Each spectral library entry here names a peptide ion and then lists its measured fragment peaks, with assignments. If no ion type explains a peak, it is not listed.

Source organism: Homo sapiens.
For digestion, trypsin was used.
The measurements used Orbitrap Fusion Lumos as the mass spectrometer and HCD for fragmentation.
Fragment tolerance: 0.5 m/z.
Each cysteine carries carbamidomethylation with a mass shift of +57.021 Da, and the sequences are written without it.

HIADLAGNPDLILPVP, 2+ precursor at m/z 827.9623
• picco 197.16: 997 = y2-H2O
• picco 215.15: 127 = y2
• picco 312.13: 329 = y3
• picco 425.33: 164 = y4
• picco 437.13: 110 = b4
• picco 502.89: 236 = b10^2+
• picco 550.24: 107 = b5
• picco 559.31: 231 = b11^2+
• picco 621.35: 148 = b6
• picco 678.28: 104 = b7
• picco 792.42: 716 = b8
• picco 793.46: 191 = b8 isotope
• picco 977.47: 186 = y9
• picco 1004.48: 508 = b10
• picco 1005.47: 191 = b10 isotope
• picco 1100.58: 104 = b11-NH3
• picco 1117.54: 790 = b11
• picco 1118.51: 274 = b11 isotope
• picco 1212.68: 121 = b12-H2O
• picco 1230.69: 773 = b12
• picco 1231.64: 434 = b12 isotope
• picco 1343.75: 999 = b13
• picco 1344.74: 559 = b13 isotope
Certainty: firm, 99%